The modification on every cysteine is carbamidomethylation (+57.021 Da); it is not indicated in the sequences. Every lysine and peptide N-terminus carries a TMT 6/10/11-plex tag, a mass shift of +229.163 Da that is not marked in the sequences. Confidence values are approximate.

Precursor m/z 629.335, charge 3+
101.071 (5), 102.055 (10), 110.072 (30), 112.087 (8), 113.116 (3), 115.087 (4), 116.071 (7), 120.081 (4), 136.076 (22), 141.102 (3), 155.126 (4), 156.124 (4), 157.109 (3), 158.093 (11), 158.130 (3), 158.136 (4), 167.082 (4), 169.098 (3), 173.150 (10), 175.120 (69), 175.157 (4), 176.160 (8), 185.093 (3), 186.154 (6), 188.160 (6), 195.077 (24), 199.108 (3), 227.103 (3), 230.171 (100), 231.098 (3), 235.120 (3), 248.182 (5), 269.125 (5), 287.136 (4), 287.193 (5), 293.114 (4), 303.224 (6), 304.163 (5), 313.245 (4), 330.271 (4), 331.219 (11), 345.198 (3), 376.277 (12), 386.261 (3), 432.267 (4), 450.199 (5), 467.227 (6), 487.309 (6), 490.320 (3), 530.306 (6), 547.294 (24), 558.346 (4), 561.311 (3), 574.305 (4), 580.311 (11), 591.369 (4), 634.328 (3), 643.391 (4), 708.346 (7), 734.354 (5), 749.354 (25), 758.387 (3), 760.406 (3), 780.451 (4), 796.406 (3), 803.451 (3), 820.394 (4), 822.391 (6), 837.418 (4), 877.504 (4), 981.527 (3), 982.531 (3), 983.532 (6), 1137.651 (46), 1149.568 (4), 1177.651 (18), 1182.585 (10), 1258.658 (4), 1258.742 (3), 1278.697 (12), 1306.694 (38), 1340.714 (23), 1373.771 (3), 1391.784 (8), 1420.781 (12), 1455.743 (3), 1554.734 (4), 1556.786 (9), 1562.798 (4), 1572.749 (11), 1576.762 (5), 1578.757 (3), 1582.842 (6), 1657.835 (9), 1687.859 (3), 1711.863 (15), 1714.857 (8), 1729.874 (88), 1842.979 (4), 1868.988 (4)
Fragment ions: imm(E) 102.055, imm(R-NH3) 112.087, imm(Y) 136.076, y1-H2O 157.109, y1-NH3 158.093, y1 175.120, cleaved tag 230.171, y2-NH3 287.136, a1 303.224, y2 304.163, b1 331.219, b2 432.267, y3-NH3 450.199, y3 467.227, b3 547.294, internal-AKE 558.346, y4 580.311, b4 634.328, b5 749.354, b6 820.394, y7 1137.651, b7 1177.651, a8 1278.697, b8 1306.694, b10 1582.842
Top candidate: TTDSDAKEIYER (secure)
Theoretical neutral mass: 1884.9835 Da
Bond coverage: 11 of 11
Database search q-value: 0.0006
Neutral mass: 1884.983 Da

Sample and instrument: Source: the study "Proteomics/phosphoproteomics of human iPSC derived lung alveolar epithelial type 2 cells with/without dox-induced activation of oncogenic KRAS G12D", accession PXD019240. Sample organism: Homo sapiens. Sample details: strain: iPSC line with NKX2-1 GFP and SFTPC tdTomato reporters; material: iPSC-derived alveolar epithelial type 2 cells; genotype: doxycycline-inducible KRAS G12D in AAVS1; extract: whole proteome; tmt mix: doxycycline vs vehicle. Protease for the digest: trypsin. Instrument = Q Exactive HF-X. Peaks come from MaxQuant's processed lists, in which most multiply charged fragments are given as 1+.